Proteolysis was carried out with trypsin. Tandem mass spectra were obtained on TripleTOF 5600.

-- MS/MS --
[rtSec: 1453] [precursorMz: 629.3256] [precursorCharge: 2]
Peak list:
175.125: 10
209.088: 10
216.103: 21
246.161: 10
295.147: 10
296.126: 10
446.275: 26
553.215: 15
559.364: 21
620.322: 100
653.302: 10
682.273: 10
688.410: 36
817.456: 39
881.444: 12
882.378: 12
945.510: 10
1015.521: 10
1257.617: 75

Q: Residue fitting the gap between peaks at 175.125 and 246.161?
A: With a residue mass of 71.037, alanine (A) matches the gap of 71.036.

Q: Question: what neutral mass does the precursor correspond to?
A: First m/z − 1.00728, then × 2: 1256.637 Da.

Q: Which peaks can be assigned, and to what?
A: {"175.125": "y1 +R", "246.161": "y2 +A", "446.275": "y4 +SI", "559.364": "y5 +L", "688.410": "y6 +E", "817.456": "y7 +E", "945.510": "y8 +Q", "1015.521": "y9-NH3", "295.147": "b3-H2O", "296.126": "b3-NH3", "682.273": "b6-NH3", "620.322": "precursor-H2O++", "216.103": "int. SQ"}

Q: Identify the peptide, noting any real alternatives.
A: QPSQEELSIAR, probability 99%